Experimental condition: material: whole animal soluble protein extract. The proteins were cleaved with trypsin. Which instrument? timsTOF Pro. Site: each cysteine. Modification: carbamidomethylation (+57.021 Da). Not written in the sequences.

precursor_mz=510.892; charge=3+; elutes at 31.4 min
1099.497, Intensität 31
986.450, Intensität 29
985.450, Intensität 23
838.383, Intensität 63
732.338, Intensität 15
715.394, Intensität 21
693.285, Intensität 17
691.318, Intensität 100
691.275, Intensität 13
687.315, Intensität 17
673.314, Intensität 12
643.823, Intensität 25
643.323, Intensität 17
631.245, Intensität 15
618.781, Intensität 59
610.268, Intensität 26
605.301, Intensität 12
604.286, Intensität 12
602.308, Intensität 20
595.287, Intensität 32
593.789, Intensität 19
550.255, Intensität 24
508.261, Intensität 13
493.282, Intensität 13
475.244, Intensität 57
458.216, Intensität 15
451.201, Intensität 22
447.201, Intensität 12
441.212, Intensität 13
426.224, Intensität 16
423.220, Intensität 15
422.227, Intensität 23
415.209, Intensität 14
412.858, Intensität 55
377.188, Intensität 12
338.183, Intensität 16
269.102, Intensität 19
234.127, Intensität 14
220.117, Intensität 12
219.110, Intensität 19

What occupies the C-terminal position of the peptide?
That is arginine (R).

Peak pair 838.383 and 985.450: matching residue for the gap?
The distance between the peaks is 147.067, which fits the residue mass of phenylalanine (F), 147.068.

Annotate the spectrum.
338.183 is y2 +YR | 475.244 is y3 +H | 604.286 is y4 +E | 691.318 is y5 +S | 838.383 is y6 +F | 985.450 is y7 +F | 1099.497 is y8 +N | 550.255 is y8++ | 618.781 is y9++ +H | 412.858 is y9+++ | 693.285 is b5 | 458.216 is y3-NH3 | 673.314 is y5-H2O | 610.268 is y9-NH3++

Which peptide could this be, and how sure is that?
* YMHNFFSEHYR (99%)